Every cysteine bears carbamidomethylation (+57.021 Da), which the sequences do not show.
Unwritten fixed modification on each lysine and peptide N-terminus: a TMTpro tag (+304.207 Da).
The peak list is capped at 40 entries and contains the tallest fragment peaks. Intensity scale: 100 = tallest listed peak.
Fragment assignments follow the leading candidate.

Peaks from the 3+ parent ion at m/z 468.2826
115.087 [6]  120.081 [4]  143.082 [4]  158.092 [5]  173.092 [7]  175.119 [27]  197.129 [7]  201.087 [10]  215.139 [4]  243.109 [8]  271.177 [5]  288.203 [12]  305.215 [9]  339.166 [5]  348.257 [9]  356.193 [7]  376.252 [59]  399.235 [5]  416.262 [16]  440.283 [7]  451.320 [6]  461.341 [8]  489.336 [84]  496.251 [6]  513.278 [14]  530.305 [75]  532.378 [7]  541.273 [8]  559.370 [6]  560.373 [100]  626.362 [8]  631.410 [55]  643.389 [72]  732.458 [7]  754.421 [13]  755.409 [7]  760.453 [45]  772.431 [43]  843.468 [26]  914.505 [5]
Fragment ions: 115.087 is internal-AA-CO; 143.082 is internal-AA; 158.092 is y1-NH3; 173.092 is internal-AE-CO; 175.119 is y1; 201.087 is internal-AE; 243.109 is internal-NQ; 271.177 is y2-NH3; 288.203 is y2; 305.215 is cleaved tag; 348.257 is a1; 356.193 is internal-LNQ; 376.252 is b1; 399.235 is y3-NH3; 416.262 is y3; 461.341 is a2; 489.336 is b2; 513.278 is y4-NH3; 530.305 is y4; 532.378 is a3; 560.373 is b3; 626.362 is y5-NH3; 631.410 is b4; 643.389 is y5; 732.458 is a5; 754.421 is y6-H2O; 755.409 is y6-NH3; 760.453 is b5; 772.431 is y6; 843.468 is y7; 914.505 is y8
Putative peptide: ALAAELNQLR [99%]
Modified residues: only the fixed ones
Calculated monoisotopic mass: 1401.8265 Da
Bond coverage: 9 of 9
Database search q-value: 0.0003
Source protein: Glial fibrillary acidic protein (Gfap, P47819)
Residues: 94-103
Taxon: Rattus norvegicus

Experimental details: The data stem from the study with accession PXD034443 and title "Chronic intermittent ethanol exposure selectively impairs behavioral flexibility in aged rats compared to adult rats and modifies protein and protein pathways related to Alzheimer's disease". Organism(s): Rattus norvegicus. Sample details: material: hippocampus; time: young adult (8 weeks old at start); tmt mix: ethanol gavage and water gavage rats; fraction: 4. The proteins underwent trypsin digestion. Measured on Q Exactive HF.